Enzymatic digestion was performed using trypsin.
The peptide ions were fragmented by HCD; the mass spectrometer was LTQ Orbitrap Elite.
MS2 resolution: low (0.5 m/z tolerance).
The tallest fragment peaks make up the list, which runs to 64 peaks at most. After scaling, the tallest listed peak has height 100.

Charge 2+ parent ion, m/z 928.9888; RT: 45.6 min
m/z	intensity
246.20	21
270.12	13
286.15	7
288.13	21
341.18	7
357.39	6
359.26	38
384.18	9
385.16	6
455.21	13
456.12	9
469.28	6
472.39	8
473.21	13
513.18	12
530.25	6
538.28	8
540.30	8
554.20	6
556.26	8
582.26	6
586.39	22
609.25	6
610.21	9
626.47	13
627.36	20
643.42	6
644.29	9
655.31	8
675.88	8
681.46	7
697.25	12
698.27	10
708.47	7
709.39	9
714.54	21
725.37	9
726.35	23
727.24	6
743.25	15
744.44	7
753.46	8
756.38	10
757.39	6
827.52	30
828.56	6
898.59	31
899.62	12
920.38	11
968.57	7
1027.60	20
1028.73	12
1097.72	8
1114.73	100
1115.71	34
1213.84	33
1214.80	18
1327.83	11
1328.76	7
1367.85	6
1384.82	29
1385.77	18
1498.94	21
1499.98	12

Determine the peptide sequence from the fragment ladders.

The 2+ precursor at m/z 928.9888 corresponds to a neutral mass of 1855.963 Da.

In the y series, reading runs from the C-terminus and begins at water plus a proton (19.018):
y2 246.20: +227.18 = a mass that would fit A + R, or K/Q + V, or L/I + N
y3 359.26: +113.06 = L/I
y4 472.39: +113.13 = L/I
y5 586.39: +114.00 = N
y6 714.54: +128.15 = K/Q
y7 827.52: +112.98 = L/I
y8 898.59: +71.07 = A
y9 1027.60: +129.01 = E
y10 1114.73: +87.13 = S
y11 1213.84: +99.11 = V
y12 1327.83: +113.99 = N
y13 1384.82: +56.99 = G
y14 1498.94: +114.12 = N
MH+ exceeds the last y ion by 358.03, corresponding to unidentified residues

b series | from N-terminus | start H+ (1.007):
b 288.13: +287.12 = a mass that would fit M + R, or T + W
b 473.21: +185.08 = a mass that would fit A + N, or G + K/Q
b 530.25: +57.04 = G
b 644.29: +114.04 = N
b 743.25: +98.96 = V

Across the two ladders, b 288.13 to the complement of y 1498.94: 70.91 = A

These singly charged ions give only part of the sequence: <gap 287.12>ANGNVSEAL(K/Q)NLL<gap 227.18>. L stands for leucine or isoleucine, which have the same mass.

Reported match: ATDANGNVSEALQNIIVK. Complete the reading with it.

The gap of 287.12 is ATD, calculated 287.112.
The gap of 227.18 is VK, calculated 227.163.
The whole peptide comes to 1855.964 Da, against 1855.963 measured.

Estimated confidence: confident, 99%
Fragment matches: 246.20 y2, 270.12 b3-H2O, 288.13 b3, 341.18 b4-H2O, 359.26 y3, 455.21 b5-H2O, 472.39 y4, 473.21 b5, 513.18 b6-NH3, 530.25 b6, 586.39 y5, 627.36 b7-NH3, 644.29 b7, 714.54 y6, 725.37 b8-H2O, 726.35 b8-NH3, 727.24 b8-NH3 M+1, 743.25 b8, 744.44 b8 M+1, 827.52 y7, 828.56 y7 M+1, 898.59 y8, 899.62 y8 M+1, 1027.60 y9, 1028.73 y9 M+1, 1097.72 y10-NH3, 1114.73 y10, 1115.71 y10 M+1, 1213.84 y11, 1214.80 y11 M+1, 1327.83 y12, 1328.76 y12 M+1, 1367.85 y13-NH3, 1384.82 y13, 1385.77 y13 M+1, 1498.94 y14, 1499.98 y14 M+1